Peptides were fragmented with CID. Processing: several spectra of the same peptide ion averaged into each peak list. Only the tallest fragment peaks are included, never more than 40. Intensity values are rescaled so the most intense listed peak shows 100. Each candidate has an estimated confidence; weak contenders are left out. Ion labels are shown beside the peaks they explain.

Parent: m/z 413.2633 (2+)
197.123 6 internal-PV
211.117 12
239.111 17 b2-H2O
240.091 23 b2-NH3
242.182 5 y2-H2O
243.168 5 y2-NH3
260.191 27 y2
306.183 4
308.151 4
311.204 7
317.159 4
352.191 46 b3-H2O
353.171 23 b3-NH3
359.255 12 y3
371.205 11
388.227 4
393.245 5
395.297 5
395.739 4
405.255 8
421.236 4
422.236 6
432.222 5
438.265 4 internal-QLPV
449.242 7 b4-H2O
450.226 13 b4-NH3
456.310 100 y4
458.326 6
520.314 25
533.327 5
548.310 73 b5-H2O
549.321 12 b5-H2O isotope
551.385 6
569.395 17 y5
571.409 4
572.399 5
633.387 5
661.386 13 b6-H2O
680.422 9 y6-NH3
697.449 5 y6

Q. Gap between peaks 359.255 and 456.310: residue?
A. The gap is 97.055, which matches proline (P), residue mass 97.053.

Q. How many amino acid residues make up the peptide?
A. Peptide length = 7 residues.

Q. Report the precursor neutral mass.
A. It comes to 824.512 Da, via (m/z − 1.00728) × 2.

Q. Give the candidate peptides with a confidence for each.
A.
  QQLPVLK [secure]

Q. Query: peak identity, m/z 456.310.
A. The peak at m/z 456.310 is assigned to y4, which represents the last 4 residues (PVLK), charge 1+.